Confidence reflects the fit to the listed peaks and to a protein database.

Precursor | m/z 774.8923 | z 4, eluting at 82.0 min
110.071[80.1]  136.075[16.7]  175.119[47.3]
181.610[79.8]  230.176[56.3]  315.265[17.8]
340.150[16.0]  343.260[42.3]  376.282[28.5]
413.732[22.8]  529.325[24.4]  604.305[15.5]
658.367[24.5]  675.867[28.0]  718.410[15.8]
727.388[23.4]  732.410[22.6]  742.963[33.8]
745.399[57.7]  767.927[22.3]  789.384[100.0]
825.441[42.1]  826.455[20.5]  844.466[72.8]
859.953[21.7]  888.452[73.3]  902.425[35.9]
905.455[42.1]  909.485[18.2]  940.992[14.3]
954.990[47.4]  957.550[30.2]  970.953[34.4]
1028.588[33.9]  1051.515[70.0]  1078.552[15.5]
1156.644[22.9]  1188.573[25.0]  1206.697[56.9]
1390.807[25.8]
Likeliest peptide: [TMT6plex]-EAVESVLAQHGLADC[Carbamidomethyl]VHYVGQAVSGDR, high
PTMs: a TMT 6/10/11-plex tag on the N-terminus and carbamidomethylation on C15 | Error: +3.3 ppm | Matched intensity: 69% | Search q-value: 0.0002 | From protein: Phosphoribosylformylglycinamidine synthase (purL, Q8XA46) | Residues: 937-963 | Taxon: Escherichia coli | Precursor neutral mass: 3095.540 Da | Order not shown by the fragments: E1-V3, G20-Q21, A22-D26
Labelled peaks: immonium H at 110.07 | immonium Y at 136.08 | y1 at 175.12 | b3 at 529.33 | y6 at 604.31 | b4 at 658.37 | b11²⁺ at 675.87 | b5-H2O at 727.39 | b12²⁺ at 732.41 | b5 at 745.40 | b13²⁺ at 767.93 | y8 at 789.38 | b14²⁺ at 825.44 | b6-H2O at 826.46 | b6 at 844.47 | y9 at 888.45 | y17²⁺ at 902.43 | b15²⁺ at 905.46 | b16²⁺ at 954.99 | b7 at 957.55 | y18²⁺ at 970.95 | b8 at 1028.59 | y10 at 1051.52 | b9 at 1156.64 | y11 at 1188.57

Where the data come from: Sample from Escherichia coli. Conditions of this sample: strain: DH5-alpha; material: cell lysate digest; medium: LB broth. The peptides come from proteins digested with trypsin. Fragmentation by HCD; spectra measured on Orbitrap Fusion.